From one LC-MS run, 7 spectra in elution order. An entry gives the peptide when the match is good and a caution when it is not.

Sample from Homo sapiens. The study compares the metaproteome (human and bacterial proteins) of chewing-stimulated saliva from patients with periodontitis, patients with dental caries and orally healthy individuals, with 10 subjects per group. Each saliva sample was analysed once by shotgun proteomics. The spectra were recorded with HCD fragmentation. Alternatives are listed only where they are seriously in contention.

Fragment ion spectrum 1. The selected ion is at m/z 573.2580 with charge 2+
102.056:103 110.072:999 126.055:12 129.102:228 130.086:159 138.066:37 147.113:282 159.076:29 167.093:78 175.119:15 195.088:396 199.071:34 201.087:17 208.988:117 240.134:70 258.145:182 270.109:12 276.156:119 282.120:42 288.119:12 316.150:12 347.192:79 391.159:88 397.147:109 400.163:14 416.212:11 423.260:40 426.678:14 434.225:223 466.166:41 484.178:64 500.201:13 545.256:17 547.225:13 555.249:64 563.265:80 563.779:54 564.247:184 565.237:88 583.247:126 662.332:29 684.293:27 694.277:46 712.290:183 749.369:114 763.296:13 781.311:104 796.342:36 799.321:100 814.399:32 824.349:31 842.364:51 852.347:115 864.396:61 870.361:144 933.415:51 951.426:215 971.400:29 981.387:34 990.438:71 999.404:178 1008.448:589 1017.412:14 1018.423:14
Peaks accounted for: y1 +K 147.113 | y2 +E 276.156 | y3 +A 347.192 | y4 +S 434.225 | y5 +E 563.265 | y6 +V 662.332 | y7 +S 749.369 | y8 +D 864.396 | y9 +S 951.426 | y10 +G 1008.448 | b2 +HG 195.088 | b3 +S 282.120 | b4 +D 397.147 | b5 +S 484.178 | b6 +V 583.247 | b7 +E 712.290 | b8 +S 799.321 | b8^2 400.163 | b9 +A 870.361 | b10 +E 999.404 | b10^2 500.201 | y1-H2O 129.102 | y1-NH3 130.086 | y2-H2O 258.145 | y4-H2O 416.212 | y5-H2O 545.256 | y9-H2O 933.415 | y10-H2O 990.438 | b5-H2O 466.166 | b6-H2O 565.237 | b7-H2O 694.277 | b8-H2O 781.311 | b8-H2O^2 391.159 | b9-H2O 852.347 | b9-H2O^2 426.678 | b10-H2O 981.387 | a2 167.093 | a6 555.249 | a7 684.293 | a9 842.364 | a10 971.400 | parent-H2O^2 564.247 | int(SA) 159.076 | int(AE) 201.087 | int(ESA-H2O) 270.109 | int(ESA) 288.119 | int(SVE) 316.150 | E immonium 102.056 | H immonium 110.072
Rank 1: HGSDSVESAEK
Reliability: 0.99

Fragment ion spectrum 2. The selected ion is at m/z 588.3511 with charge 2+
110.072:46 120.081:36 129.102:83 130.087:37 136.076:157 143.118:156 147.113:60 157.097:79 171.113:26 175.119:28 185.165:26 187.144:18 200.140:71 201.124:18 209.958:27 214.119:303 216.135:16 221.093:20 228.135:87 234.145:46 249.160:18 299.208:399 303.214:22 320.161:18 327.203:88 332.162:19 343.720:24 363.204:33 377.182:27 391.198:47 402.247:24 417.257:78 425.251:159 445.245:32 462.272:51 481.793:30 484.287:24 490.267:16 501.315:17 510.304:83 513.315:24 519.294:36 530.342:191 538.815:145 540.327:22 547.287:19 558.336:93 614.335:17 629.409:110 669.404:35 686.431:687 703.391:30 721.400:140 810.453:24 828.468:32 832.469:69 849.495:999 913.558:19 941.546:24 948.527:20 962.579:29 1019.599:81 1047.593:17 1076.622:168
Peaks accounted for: y1 +K 147.113 | y2 +R 303.214 | y3 +N 417.257 | y4 +L 530.342 | y5 +V 629.409 | y6 +G 686.431 | y6^2 343.720 | y7 +Y 849.495 | y7^2 425.251 | y8 +I 962.579 | y8^2 481.793 | y9 +G 1019.599 | y9^2 510.304 | y10 +G 1076.622 | y10^2 538.815 | b2 +VG 157.097 | b3 +G 214.119 | b4 +I 327.203 | b5 +Y 490.267 | b6 +G 547.287 | y1-NH3 130.087 | y4-NH3 513.315 | y6-NH3 669.404 | y7-NH3 832.469 | a2 129.102 | a4 299.208 | a5 462.272 | a6 519.294 | int(GI-CO) 143.118 | int(GI) 171.113 | int(LN-CO) 200.140 | int(YG) 221.093 | int(LN) 228.135 | int(YGV) 320.161 | int(GGIY) 391.198 | Y immonium 136.076
Rank 1: VGGIYGVLNRK
Reliability: 0.99

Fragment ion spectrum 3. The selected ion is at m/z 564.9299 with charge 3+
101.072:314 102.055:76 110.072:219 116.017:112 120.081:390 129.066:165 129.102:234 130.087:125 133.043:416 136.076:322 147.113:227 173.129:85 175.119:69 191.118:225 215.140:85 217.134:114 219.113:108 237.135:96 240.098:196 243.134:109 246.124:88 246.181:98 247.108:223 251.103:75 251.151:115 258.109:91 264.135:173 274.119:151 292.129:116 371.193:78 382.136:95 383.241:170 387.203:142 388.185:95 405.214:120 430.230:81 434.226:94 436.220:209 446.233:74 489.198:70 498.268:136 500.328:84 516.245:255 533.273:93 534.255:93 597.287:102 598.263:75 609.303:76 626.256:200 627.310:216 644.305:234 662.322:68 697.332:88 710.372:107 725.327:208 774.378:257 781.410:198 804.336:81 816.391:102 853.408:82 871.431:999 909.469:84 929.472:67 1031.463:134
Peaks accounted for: y1 +K 147.113 | y2 +V 246.181 | y3 +H 383.241 | y4 +D 498.268 | y5 +E 627.310 | y6 +F 774.378 | y7 +P 871.431 | y7^2 436.220 | y8 +C(+57.02) 1031.463 | b2 +QY 292.129 | b3 +L 405.214 | b4 +Q(+0.98) 534.255 | b5 +Q 662.322 | y1-H2O 129.102 | y1-NH3 130.087 | y5-H2O 609.303 | b2-H2O 274.119 | b3-H2O 387.203 | b3-NH3 388.185 | b5-H2O 644.305 | b6-H2O 804.336 | a1 101.072 | a2 264.135 | int(LQ(+0.98)-CO) 215.140 | int(HV) 237.135 | int(LQ(+0.98)) 243.134 | int(Q(+0.98)Q) 258.109 | int(LQ(+0.98)Q) 371.193 | int(EDH) 382.136 | int(PFED) 489.198 | int(PFEDH) 626.256 | int(PFEDHV) 725.327 | E immonium 102.055 | H immonium 110.072 | F immonium 120.081 | C(cam) immonium 133.043 | Y immonium 136.076
Rank 1: QYLQ(+0.98)QC(+57.02)PFEDHVK
Reliability: 0.50
Other candidates: QYLQQ(+0.98)C(+57.02)PFEDHVK, 0.45

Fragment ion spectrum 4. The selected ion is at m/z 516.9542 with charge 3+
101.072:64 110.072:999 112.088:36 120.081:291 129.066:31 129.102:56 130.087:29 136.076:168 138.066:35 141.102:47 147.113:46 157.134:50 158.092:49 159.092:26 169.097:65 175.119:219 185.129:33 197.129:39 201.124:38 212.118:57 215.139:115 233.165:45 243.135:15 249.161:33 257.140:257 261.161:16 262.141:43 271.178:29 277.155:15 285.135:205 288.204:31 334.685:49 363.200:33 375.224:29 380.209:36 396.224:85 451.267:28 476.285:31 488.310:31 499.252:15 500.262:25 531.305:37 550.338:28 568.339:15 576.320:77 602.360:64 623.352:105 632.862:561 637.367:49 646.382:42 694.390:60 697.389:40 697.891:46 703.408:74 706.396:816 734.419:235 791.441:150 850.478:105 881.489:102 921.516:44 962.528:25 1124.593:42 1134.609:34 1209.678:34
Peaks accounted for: y1 +R 175.119 | y2 +L 288.204 | y3 +Y 451.267 | y4 +V 550.338 | y5 +S 637.367 | y6 +P 734.419 | y7 +F 881.489 | y9^2 +NR 576.320 | y10^2 +L 632.862 | y11^2 +F 706.396 | b2 +HF 285.135 | b5^2 +LNR 334.685 | b8^2 +FPS 500.262 | y1-NH3 158.092 | y2-NH3 271.178 | y9-NH3 1134.609 | y11-H2O^2 697.389 | b3-H2O 380.209 | a2 257.140 | int(FL-CO) 233.165 | int(YL-CO) 249.161 | int(FL) 261.161 | int(YL) 277.155 | int(FLNR) 531.305 | H immonium 110.072 | R-NH3 immonium 112.088 | F immonium 120.081 | Y immonium 136.076 | y11-H2O^2+i 697.891
Rank 1: HFLNRFPSVYLR
Reliability: 0.99

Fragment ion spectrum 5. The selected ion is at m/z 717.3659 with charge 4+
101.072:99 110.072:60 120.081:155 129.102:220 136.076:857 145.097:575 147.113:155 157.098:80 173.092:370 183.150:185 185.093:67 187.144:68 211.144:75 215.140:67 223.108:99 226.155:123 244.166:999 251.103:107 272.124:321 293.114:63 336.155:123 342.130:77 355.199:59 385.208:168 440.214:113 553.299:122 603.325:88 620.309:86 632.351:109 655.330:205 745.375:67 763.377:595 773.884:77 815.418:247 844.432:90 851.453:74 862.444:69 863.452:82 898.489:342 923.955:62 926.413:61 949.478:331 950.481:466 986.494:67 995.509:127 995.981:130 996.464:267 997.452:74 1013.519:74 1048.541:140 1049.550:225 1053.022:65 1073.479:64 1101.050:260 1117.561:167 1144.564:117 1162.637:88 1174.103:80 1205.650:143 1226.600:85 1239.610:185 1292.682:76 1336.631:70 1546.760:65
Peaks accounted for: y1 +K 147.113 | y2 +P 244.166 | y8 898.489 | y9 +D 1013.519 | y11 +PE 1239.610 | y11^2 620.309 | y20^2 1117.561 | y20^3 745.375 | y21^2 +L 1174.103 | y22^3 +P 815.418 | y23^3 +S 844.432 | b2 +TA 173.092 | b3 +Y 336.155 | y1-H2O 129.102 | y2-H2O 226.155 | y9-H2O 995.509 | a2 145.097 | int(SP-CO) 157.098 | int(PL-CO) 183.150 | int(SP) 185.093 | int(PL) 211.144 | int(YS-CO) 223.108 | int(YS) 251.103 | int(PED) 342.130 | int(KPE) 355.199 | int(PSLLED) 655.330 | Y immonium 136.076
Rank 1: TAYSPLGSPDRPWAKPEDPSLLEDPK
Reliability: 0.90

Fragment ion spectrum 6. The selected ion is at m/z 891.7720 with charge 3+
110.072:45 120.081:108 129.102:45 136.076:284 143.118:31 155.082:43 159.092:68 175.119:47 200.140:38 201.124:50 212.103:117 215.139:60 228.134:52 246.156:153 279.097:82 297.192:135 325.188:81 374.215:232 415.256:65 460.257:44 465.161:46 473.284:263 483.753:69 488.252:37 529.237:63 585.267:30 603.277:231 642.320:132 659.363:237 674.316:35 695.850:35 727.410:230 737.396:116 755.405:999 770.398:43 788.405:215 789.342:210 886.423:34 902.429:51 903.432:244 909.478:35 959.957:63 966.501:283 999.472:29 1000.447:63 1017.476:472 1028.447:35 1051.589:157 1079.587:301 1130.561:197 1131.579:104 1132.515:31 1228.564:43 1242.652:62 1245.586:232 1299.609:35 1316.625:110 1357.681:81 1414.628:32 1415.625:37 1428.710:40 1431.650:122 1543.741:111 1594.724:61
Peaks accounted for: y2 +RA 246.156 | y3 +Q 374.215 | y4 +V 473.284 | y5 +W 659.363 | y6 +E 788.405 | y7 +D 903.432 | y8 +N 1017.476 | y9 +L 1130.561 | y10 +D 1245.586 | y11 +A 1316.625 | y12 +D 1431.650 | y13 +Y 1594.724 | y17^2 959.957 | b4 529.237 | b5 +I 642.320 | b6 +I 755.405 | b8 +PG 909.478 | b9 +G 966.501 | b9^2 483.753 | b10 +I 1079.587 | b11 +Y 1242.652 | b12 +D 1357.681 | b13 +A 1428.710 | b14 +D 1543.741 | y6-H2O 770.398 | y8-H2O 999.472 | y8-NH3 1000.447 | y10-NH3 1228.564 | y12-NH3 1414.628 | y13-NH3^2 789.342 | b6-H2O 737.396 | a6 727.410 | a10 1051.589 | int(PG) 155.082 | int(LN-CO) 200.140 | int(PGG) 212.103 | int(LN) 228.134 | int(YD) 279.097 | int(IPGG) 325.188 | int(YDAD) 465.161 | int(PGGIY) 488.252 | int(PGGIYD) 603.277 | Y immonium 136.076 | W immonium 159.092 | y12-NH3+i 1415.625
Rank 1: EENRIIPGGIYDADLNDEWVQRA
Reliability: 0.99

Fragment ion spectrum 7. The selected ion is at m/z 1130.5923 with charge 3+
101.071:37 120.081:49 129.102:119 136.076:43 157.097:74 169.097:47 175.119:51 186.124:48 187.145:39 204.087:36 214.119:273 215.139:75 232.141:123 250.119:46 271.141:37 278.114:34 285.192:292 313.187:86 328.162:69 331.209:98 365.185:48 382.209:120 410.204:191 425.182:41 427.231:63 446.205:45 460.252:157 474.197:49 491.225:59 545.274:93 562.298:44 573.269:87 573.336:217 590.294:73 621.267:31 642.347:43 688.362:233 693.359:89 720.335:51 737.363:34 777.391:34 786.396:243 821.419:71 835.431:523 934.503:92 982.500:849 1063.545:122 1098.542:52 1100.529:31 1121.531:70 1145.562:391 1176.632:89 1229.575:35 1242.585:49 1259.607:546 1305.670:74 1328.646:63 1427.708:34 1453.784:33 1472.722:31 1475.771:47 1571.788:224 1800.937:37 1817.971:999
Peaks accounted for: y3 +SMK 365.185 | y6 +SQL 693.359 | y7 +Q 821.419 | y8 +L 934.503 | y9 +E 1063.545 | y10 +I 1176.632 | y11 +E 1305.670 | y13 +GL 1475.771 | y16 +TLQ 1817.971 | y1-H2O 129.102 | y16-NH3 1800.937 | Q immonium 101.071
Rank 1: LQMSRSEVTDLRRTLQGLEIELQSQLSMK
Reliability: 0.90